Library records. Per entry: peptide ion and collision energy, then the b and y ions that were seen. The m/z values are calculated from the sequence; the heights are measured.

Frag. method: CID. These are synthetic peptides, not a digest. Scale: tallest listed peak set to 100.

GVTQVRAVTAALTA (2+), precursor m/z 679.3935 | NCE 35
peak 304.187 4 = y3
peak 375.224 3 = y4
peak 446.261 1 = y5
peak 485.272 2 = b5
peak 492.285 2 = b10++
peak 527.804 24 = b11++
peak 547.309 7 = y6
peak 584.346 38 = b12++
peak 634.870 100 = b13++
peak 641.373 2 = b6
peak 646.377 2 = y7
peak 712.410 1 = b7
peak 811.478 14 = b8
peak 873.515 1 = y9
peak 912.526 6 = b9
peak 983.563 18 = b10
peak 1054.600 18 = b11
peak 1167.684 12 = b12

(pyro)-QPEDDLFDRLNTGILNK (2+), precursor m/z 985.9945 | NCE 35
peak 338.135 5 = b3
peak 374.240 19 = y3
peak 453.162 6 = b4
peak 487.324 4 = y4
peak 514.814 8 = y9++
peak 544.345 11 = y5
peak 550.238 12 = b9++
peak 568.189 45 = b5
peak 572.328 1 = y10++
peak 645.393 19 = y6
peak 663.802 5 = b11++
peak 681.273 16 = b6
peak 702.404 72 = y12++
peak 714.326 7 = b12++
peak 742.836 11 = b13++
peak 759.436 100 = y7
peak 799.378 3 = b14++
peak 817.431 20 = y14++
peak 828.341 7 = b7
peak 855.920 4 = b15++
peak 872.520 11 = y8
peak 881.952 9 = y15++
peak 912.942 2 = b16++
peak 943.368 3 = b8
peak 1028.621 63 = y9
peak 1099.469 24 = b9
peak 1143.648 21 = y10
peak 1212.553 32 = b10
peak 1290.716 13 = y11
peak 1326.596 39 = b11
peak 1403.801 3 = y12
peak 1427.644 19 = b12
peak 1484.665 34 = b13
peak 1597.749 69 = b14
peak 1710.833 44 = b15
peak 1824.876 13 = b16

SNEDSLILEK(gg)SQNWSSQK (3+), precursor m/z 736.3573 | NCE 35
peak 275.171 2 = y2
peak 331.125 9 = b3
peak 362.203 8 = y3
peak 375.182 1 = y6++
peak 439.212 3 = y7++
peak 446.152 5 = b4
peak 449.235 19 = y4
peak 482.728 6 = y8++
peak 533.184 5 = b5
peak 603.797 29 = y9++
peak 622.312 5 = b10++
peak 635.315 17 = y5
peak 646.268 10 = b6
peak 665.828 4 = b11++
peak 668.318 41 = y10++
peak 724.860 76 = y11++
peak 749.358 25 = y6
peak 759.352 12 = b7
peak 781.402 52 = y12++
peak 786.879 5 = b13++
peak 837.944 41 = y13++
peak 872.436 12 = b8
peak 877.416 12 = y7
peak 879.918 4 = b14++
peak 881.460 40 = y14++
peak 923.434 3 = b15++
peak 938.974 48 = y15++
peak 964.448 17 = y8
peak 966.950 6 = b16++
peak 1001.479 8 = b9
peak 1003.495 100 = y16++
peak 1030.980 6 = b17++
peak 1060.516 6 = y17++
peak 1206.586 2 = y9
peak 1243.616 3 = b10
peak 1335.629 2 = y10

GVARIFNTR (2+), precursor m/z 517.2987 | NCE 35
peak 157.097 8 = b2
peak 175.119 23 = y1
peak 228.134 7 = b3
peak 269.143 1 = y4++
peak 276.167 11 = y2
peak 322.698 2 = b6++
peak 325.685 1 = y5++
peak 384.235 34 = b4
peak 390.210 20 = y3
peak 403.735 10 = y6++
peak 439.254 13 = y7++
peak 488.788 3 = y8++
peak 497.319 18 = b5
peak 537.278 74 = y4
peak 644.388 35 = b6
peak 650.362 100 = y5
peak 758.431 41 = b7
peak 806.463 1 = y6
peak 859.478 26 = b8
peak 877.500 24 = y7

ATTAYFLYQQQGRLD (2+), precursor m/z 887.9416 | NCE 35
peak 345.177 1 = b4
peak 403.230 9 = y3
peak 422.717 1 = y7++
peak 460.251 18 = y4
peak 504.249 1 = y8++
peak 508.240 5 = b5
peak 560.791 4 = y9++
peak 588.310 21 = y5
peak 634.325 3 = y10++
peak 655.309 8 = b6
peak 716.369 25 = y6
peak 751.375 19 = y12++
peak 764.881 100 = b13++
peak 768.393 17 = b7
peak 801.899 10 = y13++
peak 821.423 69 = b14++
peak 844.427 44 = y7
peak 852.423 25 = y14++
peak 931.456 14 = b8
peak 1007.490 23 = y8
peak 1059.515 22 = b9
peak 1120.575 13 = y9
peak 1187.573 12 = b10
peak 1267.643 18 = y10
peak 1315.632 17 = b11
peak 1372.653 10 = b12
peak 1430.706 5 = y11
peak 1501.743 3 = y12
peak 1528.754 5 = b13

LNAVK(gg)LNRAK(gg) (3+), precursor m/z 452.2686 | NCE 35
peak 228.134 23 = b2
peak 261.156 9 = y1
peak 299.171 8 = b3
peak 301.672 3 = y4++
peak 320.692 2 = b5++
peak 332.193 7 = y2
peak 358.214 5 = y5++
peak 377.235 2 = b6++
peak 398.240 5 = b4
peak 479.283 26 = y6++
peak 488.294 4 = y3
peak 512.307 7 = b8++
peak 528.817 36 = y7++
peak 547.825 14 = b9++
peak 564.336 80 = y8++
peak 602.337 12 = y4
peak 621.357 100 = y9++
peak 640.378 2 = b5
peak 715.421 5 = y5
peak 753.462 1 = b6
peak 867.505 2 = b7

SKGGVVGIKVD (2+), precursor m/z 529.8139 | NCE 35
peak 216.134 23 = b2
peak 233.113 12 = y2
peak 273.156 2 = b3
peak 330.177 2 = b4
peak 361.208 37 = y3
peak 365.229 2 = y7++
peak 393.740 10 = y8++
peak 413.761 7 = b9++
peak 422.250 2 = y9++
peak 429.246 25 = b5
peak 463.295 100 = b10++
peak 474.292 7 = y4
peak 486.298 14 = y10++
peak 585.336 5 = b7
peak 630.382 46 = y6
peak 698.420 49 = b8
peak 729.451 5 = y7
peak 786.472 10 = y8
peak 826.515 43 = b9
peak 843.493 82 = y9

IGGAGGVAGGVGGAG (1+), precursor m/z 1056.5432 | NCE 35
peak 413.214 4 = b6
peak 474.231 5 = y7
peak 512.283 4 = b7
peak 545.268 25 = y8
peak 583.320 20 = b8
peak 640.341 14 = b9
peak 644.336 4 = y9
peak 697.363 13 = b10
peak 701.358 11 = y10
peak 758.379 18 = y11
peak 796.431 91 = b11
peak 829.416 10 = y12
peak 853.453 27 = b12
peak 886.438 35 = y13
peak 910.474 24 = b13
peak 943.459 8 = y14
peak 981.511 100 = b14

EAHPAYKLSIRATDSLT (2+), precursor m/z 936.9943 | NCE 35
peak 320.182 13 = y3
peak 338.146 21 = b3
peak 482.259 2 = y9++
peak 506.236 5 = b5
peak 538.801 1 = y10++
peak 555.801 1 = b10++
peak 607.293 1 = y6
peak 633.851 2 = b11++
peak 669.299 12 = b6
peak 684.380 2 = y12++
peak 719.899 8 = y13++
peak 763.394 17 = y7
peak 768.425 100 = y14++
peak 777.407 59 = b14++
peak 797.394 8 = b7
peak 820.923 10 = b15++
peak 836.954 50 = y15++
peak 872.473 28 = y16++
peak 876.479 11 = y8
peak 877.465 74 = b16++
peak 910.478 21 = b8
peak 963.511 30 = y9
peak 997.510 3 = b9
peak 1076.595 27 = y10
peak 1110.594 3 = b10
peak 1204.690 20 = y11
peak 1266.695 3 = b11
peak 1337.732 2 = b12
peak 1367.753 14 = y12
peak 1438.780 9 = b13
peak 1535.843 62 = y14

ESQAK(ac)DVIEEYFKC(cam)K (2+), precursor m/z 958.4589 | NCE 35
peak 307.143 15 = y2
peak 345.140 5 = b3
peak 416.178 2 = b4
peak 435.238 21 = y3
peak 457.235 6 = b8++
peak 521.756 10 = b9++
peak 582.307 25 = y4
peak 586.283 4 = b5
peak 665.821 12 = y10++
peak 667.809 5 = b11++
peak 701.310 17 = b6
peak 745.370 39 = y5
peak 750.874 23 = y11++
peak 786.392 43 = y12++
peak 800.378 25 = b7
peak 805.391 7 = b13++
peak 850.422 17 = y13++
peak 874.413 58 = y6
peak 885.406 13 = b14++
peak 893.938 87 = y14++
peak 913.463 55 = b8
peak 1003.455 91 = y7
peak 1042.505 6 = b9
peak 1116.539 100 = y8
peak 1171.548 19 = b10
peak 1215.608 68 = y9
peak 1330.635 93 = y10
peak 1334.611 15 = b11
peak 1481.679 10 = b12
peak 1500.740 29 = y11
peak 1571.777 23 = y12
peak 1609.774 2 = b13
peak 1699.836 4 = y13
peak 1769.805 3 = b14
peak 1786.868 3 = y14

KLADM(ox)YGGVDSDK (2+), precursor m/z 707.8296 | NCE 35
peak 242.186 4 = b2
peak 262.140 4 = y2
peak 313.223 4 = b3
peak 349.172 42 = y3
peak 428.250 58 = b4
peak 464.199 21 = y4
peak 575.286 4 = b5
peak 620.289 12 = y6
peak 643.782 17 = y12++
peak 677.310 42 = y7
peak 738.349 8 = b6
peak 840.373 33 = y8
peak 852.392 4 = b8
peak 951.460 21 = b9
peak 987.409 100 = y9
peak 1066.487 67 = b10
peak 1102.436 29 = y10
peak 1153.519 8 = b11
peak 1173.473 62 = y11
peak 1268.546 38 = b12
peak 1286.557 46 = y12

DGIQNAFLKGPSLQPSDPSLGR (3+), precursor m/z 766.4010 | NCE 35
peak 286.140 2 = b3
peak 414.198 14 = b4
peak 478.743 2 = y9++
peak 528.241 2 = b5
peak 529.309 25 = y5
peak 599.278 9 = b6
peak 614.820 2 = b12++
peak 627.328 4 = y12++
peak 644.336 2 = y6
peak 655.839 13 = y13++
peak 671.362 7 = b13++
peak 719.886 13 = y14++
peak 731.368 5 = y7
peak 735.391 57 = b14++
peak 746.347 5 = b7
peak 776.428 8 = y15++
peak 828.421 100 = y8
peak 849.962 28 = y16++
peak 859.431 8 = b8
peak 885.481 13 = y17++
peak 933.473 2 = b18++
peak 942.502 23 = y18++
peak 956.480 10 = y9
peak 987.526 6 = b9
peak 1006.532 11 = y19++
peak 1044.547 3 = b10
peak 1228.632 3 = b12
peak 1341.716 8 = b13
peak 1469.775 5 = b14

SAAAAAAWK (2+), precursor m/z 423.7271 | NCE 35
peak 147.113 3 = y1
peak 159.076 32 = b2
peak 230.114 21 = b3
peak 273.655 4 = y5++
peak 301.151 19 = b4
peak 333.192 7 = y2
peak 344.692 20 = y7++
peak 372.188 11 = b5
peak 380.211 2 = y8++
peak 404.229 10 = y3
peak 443.225 5 = b6
peak 475.266 21 = y4
peak 514.262 5 = b7
peak 546.303 39 = y5
peak 617.341 37 = y6
peak 688.378 100 = y7
peak 700.341 6 = b8
peak 759.415 1 = y8